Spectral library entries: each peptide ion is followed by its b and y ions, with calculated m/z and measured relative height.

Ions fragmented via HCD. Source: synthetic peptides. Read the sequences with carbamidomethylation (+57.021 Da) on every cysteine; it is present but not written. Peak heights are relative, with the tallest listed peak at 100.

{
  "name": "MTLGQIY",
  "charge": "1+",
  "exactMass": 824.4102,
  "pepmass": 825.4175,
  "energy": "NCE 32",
  "mz_values": [531.260,233.095,295.165,403.201,182.081,346.180,644.344],
  "intensity_values": [100,81,67,50,39,36,22],
  "annotation": ["b5+","b2+","y2+","b4+","y1+","b3+","b6+"]
}

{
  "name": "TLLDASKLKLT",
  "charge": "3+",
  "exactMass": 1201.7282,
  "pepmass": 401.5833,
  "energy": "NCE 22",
  "mz_values": [494.806,551.348,215.139,438.263,380.750,485.800,760.493,875.520,120.066,233.150,689.456,474.329,542.342],
  "intensity_values": [100,20,12,8,6,5,3,3,2,2,2,1,1],
  "annotation": ["y9++","y10++","b2+","y8++","y7++","b9++","y7+","y8+","y1+","y2+","y6+","y4+","b10++"]
}

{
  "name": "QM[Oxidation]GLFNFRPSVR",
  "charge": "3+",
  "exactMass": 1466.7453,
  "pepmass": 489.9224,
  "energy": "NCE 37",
  "mz_values": [596.833,511.780,458.272,175.119,438.246,568.322,381.224,229.640,361.219,307.690,670.351],
  "intensity_values": [100,50,31,23,14,11,6,2,2,1,1],
  "annotation": ["y10++","y8++","y4+","y1+","y7++","y9++","y6++","y4++","y3+","y5++","y11++"]
}

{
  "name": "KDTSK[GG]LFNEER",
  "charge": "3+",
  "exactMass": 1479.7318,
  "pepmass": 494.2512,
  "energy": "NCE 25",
  "mz_values": [547.247,694.315,433.204,807.400,787.431,394.219,674.347,467.753,347.661,304.162,676.826,525.272,175.119,432.209,337.677,345.177,619.312,244.129,404.203,524.775,568.788,934.499,274.127,589.296],
  "intensity_values": [100,92,26,23,21,19,18,16,15,14,9,7,6,6,5,5,5,4,4,3,3,3,2,2],
  "annotation": ["y4+","y5+","y3+","y6+","b6+","b6++","b5+","b7++","y5++","y2+","y10++","y7++","y1+","b4+","b5++","b3+","y9++","b2+","y6++","b8++","y8++","b7+","y4++","b9++"]
}

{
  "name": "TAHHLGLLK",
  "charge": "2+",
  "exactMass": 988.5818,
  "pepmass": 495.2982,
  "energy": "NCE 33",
  "mz_values": [409.256,147.113,680.445,730.399,310.151,617.315,543.386,260.197,430.302,560.294,447.210,817.504,444.774,843.484,340.726,309.161,173.092,365.703,373.281,888.541],
  "intensity_values": [100,95,88,59,51,51,39,35,34,24,23,23,15,14,13,12,9,9,4,3],
  "annotation": ["y7++","y1+","y6+","b7+","b3+","b6+","y5+","y2+","y4+","b5+","b4+","y7+","y8++","b8+","y6++","b6++","b2+","b7++","y3+","y8+"]
}

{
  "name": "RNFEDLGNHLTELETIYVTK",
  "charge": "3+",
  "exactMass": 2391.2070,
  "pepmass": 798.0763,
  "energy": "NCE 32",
  "mz_values": [542.252,946.438,662.289,248.160,1196.641,770.381,834.902,885.426,713.839,598.794,510.292,347.229,649.318,147.113,832.395,1095.593,1309.725,853.467,941.968,655.366,724.424,966.551,1083.497,865.970,1023.500,775.373,723.896,547.262,623.376,1073.034,809.428,923.483,1061.539,418.220,1297.628],
  "intensity_values": [100,96,55,54,49,46,43,43,36,33,31,21,21,20,20,16,15,14,14,13,13,13,13,12,12,10,8,7,5,3,2,2,2,1,1],
  "annotation": ["b9++","b8+","b5+","y2+","y10+","b13++","b14++","b15++","b12++","b10++","y4+","y3+","b11++","y1+","b7+","y9+","y11+","y7+","b16++","y11++","y6+","y8+","b9+","y15++","b17++","b6+","y12++","b4+","y5+","b18++","y14++","y16++","y18++","b3+","b11+"]
}

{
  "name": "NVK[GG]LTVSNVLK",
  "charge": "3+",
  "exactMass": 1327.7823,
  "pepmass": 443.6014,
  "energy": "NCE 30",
  "mz_values": [560.340,659.409,760.456,260.197,147.113,214.119,456.257,873.540,558.343,359.265,473.308,670.388,569.341,228.632,607.877],
  "intensity_values": [100,56,50,28,26,22,20,16,13,11,10,10,7,5,5],
  "annotation": ["y5+","y6+","y7+","y2+","y1+","b2+","b3+","y8+","y9++","y3+","y4+","b5+","b4+","b3++","y10++"]
}

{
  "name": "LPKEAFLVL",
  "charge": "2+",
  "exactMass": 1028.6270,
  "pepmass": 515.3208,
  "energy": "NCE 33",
  "mz_values": [799.471,686.387,231.170,132.102,898.540,916.550,539.319,400.239,343.697,468.282,211.144,339.239,458.779,819.497],
  "intensity_values": [100,73,39,24,14,9,7,6,4,4,3,3,3,3],
  "annotation": ["b7+","b6+","y2+","y1+","b8+","y8+","b5+","b7++","b6++","b4+","b2+","b3+","y8++","y7+"]
}

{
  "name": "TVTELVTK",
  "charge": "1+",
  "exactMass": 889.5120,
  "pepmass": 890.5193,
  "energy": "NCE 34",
  "mz_values": [431.214,544.298,201.123,248.160,347.229,460.313,147.113,302.171,690.403,589.356],
  "intensity_values": [100,61,54,46,46,38,25,25,24,13],
  "annotation": ["b4+","b5+","b2+","y2+","y3+","y4+","y1+","b3+","y6+","y5+"]
}